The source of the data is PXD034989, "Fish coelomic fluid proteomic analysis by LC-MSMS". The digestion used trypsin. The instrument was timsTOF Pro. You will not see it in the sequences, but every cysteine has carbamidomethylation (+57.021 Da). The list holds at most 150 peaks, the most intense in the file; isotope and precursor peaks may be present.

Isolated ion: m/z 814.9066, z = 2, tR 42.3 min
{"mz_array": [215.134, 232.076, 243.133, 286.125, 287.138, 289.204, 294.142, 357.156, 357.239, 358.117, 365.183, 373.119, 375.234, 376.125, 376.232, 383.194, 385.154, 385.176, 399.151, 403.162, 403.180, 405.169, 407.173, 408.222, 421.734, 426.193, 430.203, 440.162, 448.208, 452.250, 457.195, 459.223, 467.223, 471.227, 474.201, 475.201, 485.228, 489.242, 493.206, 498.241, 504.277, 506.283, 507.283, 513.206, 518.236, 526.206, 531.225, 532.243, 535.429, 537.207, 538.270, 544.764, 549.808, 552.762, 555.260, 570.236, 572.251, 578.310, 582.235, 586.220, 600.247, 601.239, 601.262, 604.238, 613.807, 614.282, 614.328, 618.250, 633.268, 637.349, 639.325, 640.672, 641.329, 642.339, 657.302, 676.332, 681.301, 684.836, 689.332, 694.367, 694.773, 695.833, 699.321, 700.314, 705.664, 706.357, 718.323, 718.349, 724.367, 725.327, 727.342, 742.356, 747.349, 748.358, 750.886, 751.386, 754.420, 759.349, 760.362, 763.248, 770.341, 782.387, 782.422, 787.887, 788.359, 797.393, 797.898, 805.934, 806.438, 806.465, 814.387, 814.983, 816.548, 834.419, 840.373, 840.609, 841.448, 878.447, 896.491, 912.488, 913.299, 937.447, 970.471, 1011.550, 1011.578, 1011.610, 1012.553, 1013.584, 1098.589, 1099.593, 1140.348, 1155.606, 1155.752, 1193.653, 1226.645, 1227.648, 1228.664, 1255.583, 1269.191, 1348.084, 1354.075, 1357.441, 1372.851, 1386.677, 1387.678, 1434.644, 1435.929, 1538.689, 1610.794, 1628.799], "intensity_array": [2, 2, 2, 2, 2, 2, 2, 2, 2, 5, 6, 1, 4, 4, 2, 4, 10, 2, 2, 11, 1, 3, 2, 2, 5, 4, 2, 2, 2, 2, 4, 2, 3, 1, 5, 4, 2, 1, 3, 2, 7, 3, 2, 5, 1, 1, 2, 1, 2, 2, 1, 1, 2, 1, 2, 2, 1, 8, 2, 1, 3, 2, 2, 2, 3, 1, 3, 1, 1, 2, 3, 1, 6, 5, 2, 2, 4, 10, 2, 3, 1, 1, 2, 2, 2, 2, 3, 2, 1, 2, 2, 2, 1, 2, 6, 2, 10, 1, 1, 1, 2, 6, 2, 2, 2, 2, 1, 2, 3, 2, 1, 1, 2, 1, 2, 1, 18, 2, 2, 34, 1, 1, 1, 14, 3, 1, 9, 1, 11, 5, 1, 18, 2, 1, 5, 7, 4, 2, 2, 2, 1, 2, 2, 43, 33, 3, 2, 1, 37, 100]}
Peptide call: EICAGSVASLHESIR (99%)
Molecular formula: C67H113N21O24S
Mass error: -0.1 ppm
Intensity explained: 59%
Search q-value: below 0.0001
Stretches of unproven order: E1-I2, S13-R15
Fragment matches: 232.076 [internal-CA]; 243.133 [b2]; 375.234 [y3]; 376.125 [internal-CAGS]; 385.154 [b3-H2O]; 403.162 [b3]; 467.223 [internal-SLHE]; 474.201 [b4]; 504.277 [y4]; 506.283 [y9 2+]; 513.206 [b5-H2O]; 531.225 [b5]; 578.310 [y11 2+]; 600.247 [b6-H2O]; 618.250 [b6]; 641.329 [y5]; 684.836 [y13-H2O 2+]; 754.420 [y6]; 760.362 [a8]; 770.341 [b8-H2O]; 788.359 [b8]; 841.448 [y7]; 912.488 [y8]; 970.471 [b10-H2O]; 1011.550 [y9]; 1012.553 [y9 iso1]; 1098.589 [y10]; 1099.593 [y10 iso1]; 1155.606 [y11]; 1226.645 [y12]; 1227.648 [y12 iso1]; 1386.677 [y13]; 1387.678 [y13 iso1]; 1628.799 [parent]